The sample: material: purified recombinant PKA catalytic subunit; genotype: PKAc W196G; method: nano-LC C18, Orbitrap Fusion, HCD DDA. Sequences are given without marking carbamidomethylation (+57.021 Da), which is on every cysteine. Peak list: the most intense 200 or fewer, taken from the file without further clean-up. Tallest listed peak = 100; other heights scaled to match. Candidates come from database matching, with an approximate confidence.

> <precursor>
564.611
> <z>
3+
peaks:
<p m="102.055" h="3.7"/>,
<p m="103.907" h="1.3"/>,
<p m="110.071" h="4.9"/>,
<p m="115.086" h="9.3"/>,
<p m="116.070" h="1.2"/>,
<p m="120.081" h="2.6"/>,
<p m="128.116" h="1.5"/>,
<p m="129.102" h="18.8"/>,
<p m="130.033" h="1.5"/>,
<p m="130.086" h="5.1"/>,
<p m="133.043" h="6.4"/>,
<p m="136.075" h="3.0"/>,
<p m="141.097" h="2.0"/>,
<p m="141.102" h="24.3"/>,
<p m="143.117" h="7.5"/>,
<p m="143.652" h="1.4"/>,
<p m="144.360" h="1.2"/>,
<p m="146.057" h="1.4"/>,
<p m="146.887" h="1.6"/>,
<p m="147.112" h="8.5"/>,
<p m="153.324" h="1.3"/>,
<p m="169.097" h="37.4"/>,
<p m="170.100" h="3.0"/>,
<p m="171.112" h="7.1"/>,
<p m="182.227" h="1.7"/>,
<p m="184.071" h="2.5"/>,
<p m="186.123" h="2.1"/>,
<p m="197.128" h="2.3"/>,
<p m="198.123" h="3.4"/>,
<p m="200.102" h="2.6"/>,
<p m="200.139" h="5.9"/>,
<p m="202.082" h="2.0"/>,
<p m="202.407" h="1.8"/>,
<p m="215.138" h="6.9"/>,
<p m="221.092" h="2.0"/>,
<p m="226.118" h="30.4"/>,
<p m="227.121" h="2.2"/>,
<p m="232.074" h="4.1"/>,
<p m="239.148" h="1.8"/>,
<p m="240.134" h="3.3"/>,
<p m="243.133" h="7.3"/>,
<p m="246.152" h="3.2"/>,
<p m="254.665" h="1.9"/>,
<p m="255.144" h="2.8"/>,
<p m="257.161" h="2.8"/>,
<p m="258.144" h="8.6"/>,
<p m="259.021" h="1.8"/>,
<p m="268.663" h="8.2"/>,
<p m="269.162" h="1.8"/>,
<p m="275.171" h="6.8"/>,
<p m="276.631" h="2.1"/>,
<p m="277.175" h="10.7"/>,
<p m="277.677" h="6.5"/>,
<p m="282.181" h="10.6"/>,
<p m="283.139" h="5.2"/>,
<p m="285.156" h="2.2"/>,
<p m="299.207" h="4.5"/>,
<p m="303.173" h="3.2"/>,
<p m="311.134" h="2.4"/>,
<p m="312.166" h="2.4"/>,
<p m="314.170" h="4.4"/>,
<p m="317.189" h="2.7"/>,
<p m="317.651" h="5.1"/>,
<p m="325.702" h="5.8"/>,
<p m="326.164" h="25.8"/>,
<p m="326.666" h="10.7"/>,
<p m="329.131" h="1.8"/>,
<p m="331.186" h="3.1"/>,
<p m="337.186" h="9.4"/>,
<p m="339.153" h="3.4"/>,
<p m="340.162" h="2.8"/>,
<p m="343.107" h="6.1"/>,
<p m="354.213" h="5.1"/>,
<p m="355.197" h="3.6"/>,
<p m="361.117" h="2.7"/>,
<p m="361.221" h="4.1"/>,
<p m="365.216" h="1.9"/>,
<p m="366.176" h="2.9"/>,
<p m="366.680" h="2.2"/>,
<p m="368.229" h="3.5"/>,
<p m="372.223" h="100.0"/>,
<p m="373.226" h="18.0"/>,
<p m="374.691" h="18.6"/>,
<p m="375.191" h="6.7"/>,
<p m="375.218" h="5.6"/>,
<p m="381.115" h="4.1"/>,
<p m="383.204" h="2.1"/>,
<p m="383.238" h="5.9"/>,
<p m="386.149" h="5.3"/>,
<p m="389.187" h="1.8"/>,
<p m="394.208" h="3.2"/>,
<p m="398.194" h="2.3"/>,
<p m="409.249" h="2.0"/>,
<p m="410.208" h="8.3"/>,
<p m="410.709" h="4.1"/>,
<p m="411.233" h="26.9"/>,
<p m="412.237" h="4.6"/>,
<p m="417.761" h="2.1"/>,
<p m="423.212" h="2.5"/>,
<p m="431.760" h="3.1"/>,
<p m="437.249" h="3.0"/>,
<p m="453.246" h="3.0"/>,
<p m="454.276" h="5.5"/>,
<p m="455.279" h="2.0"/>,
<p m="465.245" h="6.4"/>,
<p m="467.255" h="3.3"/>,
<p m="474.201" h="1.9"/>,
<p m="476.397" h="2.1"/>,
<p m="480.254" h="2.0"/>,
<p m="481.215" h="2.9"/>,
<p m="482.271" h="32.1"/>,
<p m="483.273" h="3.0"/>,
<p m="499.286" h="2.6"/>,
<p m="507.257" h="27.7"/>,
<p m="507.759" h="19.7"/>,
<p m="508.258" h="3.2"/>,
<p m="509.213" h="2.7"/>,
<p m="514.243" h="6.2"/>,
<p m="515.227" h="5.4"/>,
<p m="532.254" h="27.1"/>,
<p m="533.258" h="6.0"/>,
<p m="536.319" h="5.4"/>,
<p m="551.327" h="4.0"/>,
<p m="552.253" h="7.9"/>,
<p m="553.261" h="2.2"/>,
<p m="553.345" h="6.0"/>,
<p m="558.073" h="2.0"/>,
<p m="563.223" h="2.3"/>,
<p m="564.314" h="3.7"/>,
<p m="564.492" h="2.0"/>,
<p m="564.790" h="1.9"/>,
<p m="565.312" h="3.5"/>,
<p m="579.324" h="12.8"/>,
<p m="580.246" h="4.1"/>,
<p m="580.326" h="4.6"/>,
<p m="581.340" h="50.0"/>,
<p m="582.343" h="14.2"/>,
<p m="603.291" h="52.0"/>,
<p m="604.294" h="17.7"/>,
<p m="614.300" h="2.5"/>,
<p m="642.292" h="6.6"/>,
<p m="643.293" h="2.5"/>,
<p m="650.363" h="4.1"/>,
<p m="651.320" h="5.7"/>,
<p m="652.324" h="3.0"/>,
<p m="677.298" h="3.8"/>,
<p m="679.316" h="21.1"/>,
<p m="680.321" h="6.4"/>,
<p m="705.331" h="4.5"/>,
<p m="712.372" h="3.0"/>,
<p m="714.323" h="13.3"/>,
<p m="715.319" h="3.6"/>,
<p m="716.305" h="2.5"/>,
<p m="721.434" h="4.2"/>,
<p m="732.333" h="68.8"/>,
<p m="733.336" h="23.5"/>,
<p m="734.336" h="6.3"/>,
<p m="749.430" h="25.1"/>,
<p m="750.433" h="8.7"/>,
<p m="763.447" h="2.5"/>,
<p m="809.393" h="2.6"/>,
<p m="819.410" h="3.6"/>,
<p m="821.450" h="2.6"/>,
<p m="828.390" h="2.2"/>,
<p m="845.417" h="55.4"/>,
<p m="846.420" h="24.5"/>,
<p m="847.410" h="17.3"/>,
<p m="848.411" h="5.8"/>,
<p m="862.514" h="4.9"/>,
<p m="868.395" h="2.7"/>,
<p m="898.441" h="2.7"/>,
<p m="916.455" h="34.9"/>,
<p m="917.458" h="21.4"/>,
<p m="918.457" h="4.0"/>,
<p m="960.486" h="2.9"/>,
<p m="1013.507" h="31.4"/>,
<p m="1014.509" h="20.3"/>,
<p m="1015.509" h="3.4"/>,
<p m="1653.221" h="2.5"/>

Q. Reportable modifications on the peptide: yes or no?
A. Yes, this peptide has phosphorylation on S4.

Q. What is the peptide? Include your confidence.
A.
- VAKS(+79.97)NVPALEACPQK [near certain]

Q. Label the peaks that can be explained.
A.
147.112	y1+
275.171	y2+
372.223	y3+
532.254	y4+
603.291	y5+
732.333	y6+
845.417	y7+
423.212	y7++
916.455	y8+
1013.507	y9+
507.257	y9++
171.112	b2+
299.207	b3+
580.246	b5+
679.316	b6+
340.162	b6++
847.410	b8+
960.486	b9+
129.102	y1-H2O+
130.086	y1-NH3+
257.161	y2-H2O+
258.144	y2-NH3+
354.213	y3-H2O+
355.197	y3-NH3+
514.243	y4-H2O+
515.227	y4-NH3+
714.323	y6-H2O+
828.390	y7-NH3+
898.441	y8-H2O+
712.372	y13-H3PO4++
282.181	b3-NH3+
141.102	b3-H2O++
368.229	b4-H3PO4+
482.271	b5-H3PO4+
581.340	b6-H3PO4+
749.430	b8-H3PO4+
375.218	b8-H3PO4++
862.514	b9-H3PO4+
431.760	b9-H3PO4++
143.117	a2+
552.253	a5+
651.320	a6+
819.410	a8+
846.420	precursor++
169.097	internal-PA
197.128	internal-VP
198.123	internal-PQ-CO
200.139	internal-AK
215.138	internal-LE-CO
226.118	internal-PQ
232.074	internal-AC
243.133	internal-LE
314.170	internal-ALE
329.131	internal-ACP
343.107	internal-EAC-H2O
361.117	internal-EAC
381.115	internal-S(+79.97)NV
386.149	internal-CPQ
474.201	internal-LEAC
509.213	internal-KS(+79.97)NV
642.292	internal-PALEAC
102.055	E immonium
133.043	C(cam) immonium
170.100	internal-PA 13C
227.121	internal-PQ 13C
373.226	y3+ 13C
483.273	b5-H3PO4+ 13C
507.759	y9++ 13C
508.258	y9++ 13C2
533.258	y4+ 13C
553.261	a5+ 13C
582.343	b6-H3PO4+ 13C
604.294	y5+ 13C
643.293	internal-PALEAC 13C
652.324	a6+ 13C
680.321	b6+ 13C
715.319	y6-H2O+ 13C
733.336	y6+ 13C
734.336	y6+ 13C2
750.433	b8-H3PO4+ 13C
848.411	b8+ 13C
917.458	y8+ 13C
918.457	y8+ 13C2
1014.509	y9+ 13C
1015.509	y9+ 13C2

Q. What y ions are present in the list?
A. y1, y2, y3, y4, y5, y6, y7, y8 and y9.

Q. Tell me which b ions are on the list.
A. b2, b3, b5, b6, b8 and b9.

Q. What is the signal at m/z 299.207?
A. At m/z 299.207: b3+, corresponding to the first 3 residues (VAK), charge 1+.